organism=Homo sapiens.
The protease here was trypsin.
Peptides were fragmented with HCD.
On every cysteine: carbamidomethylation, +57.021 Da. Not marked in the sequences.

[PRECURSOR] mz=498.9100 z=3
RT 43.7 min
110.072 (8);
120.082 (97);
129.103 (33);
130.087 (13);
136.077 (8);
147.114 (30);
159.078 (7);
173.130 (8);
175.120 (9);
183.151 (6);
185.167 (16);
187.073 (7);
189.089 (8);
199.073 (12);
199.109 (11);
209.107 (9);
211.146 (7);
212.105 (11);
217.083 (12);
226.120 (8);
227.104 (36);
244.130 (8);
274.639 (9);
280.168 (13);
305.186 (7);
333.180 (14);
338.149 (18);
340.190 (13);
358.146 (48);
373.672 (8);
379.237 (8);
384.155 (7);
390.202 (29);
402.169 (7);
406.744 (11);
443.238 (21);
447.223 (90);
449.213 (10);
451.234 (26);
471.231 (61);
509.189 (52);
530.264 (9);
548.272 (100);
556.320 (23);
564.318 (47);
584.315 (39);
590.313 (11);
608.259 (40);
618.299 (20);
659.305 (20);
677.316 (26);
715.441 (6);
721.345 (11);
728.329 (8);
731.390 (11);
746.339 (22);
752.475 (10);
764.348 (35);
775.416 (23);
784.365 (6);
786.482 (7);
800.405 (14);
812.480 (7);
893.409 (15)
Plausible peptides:
1) IPEMLFSETGGGEK (confidence 90%)
Modified residues: none | Theoretical neutral mass: 1493.7072 Da | Precursor mass error: +0.7 ppm | Share of listed intensity explained: 68% | Taxon: Homo sapiens | Precursor neutral mass: 1493.708 Da
Peaks accounted for:
120.082 → Imm-F
129.103 → y(1)-H2O
130.087 → y(1)-NH3
147.114 → y(1)
159.078 → internal TG
183.151 → a(2)
187.073 → internal GE
189.089 → internal SE-CO
199.073 → internal SE-H2O
199.109 → internal PE-CO
211.146 → b(2)
217.083 → internal SE
227.104 → internal PE
274.639 → y(6)^2
333.180 → y(3)
340.190 → b(3)
358.146 → internal PEM
373.672 → y(8)-H2O^2
390.202 → y(4)
443.238 → a(4)
447.223 → y(5)
471.231 → b(4)
530.264 → y(6)-H2O
548.272 → y(6)
556.320 → a(5)
584.315 → b(5)
618.299 → internal PEMLF
659.305 → y(7)-H2O
677.316 → y(7)
731.390 → b(6)
746.339 → y(8)-H2O
764.348 → y(8)
800.405 → b(7)-H2O
893.409 → y(9)-H2O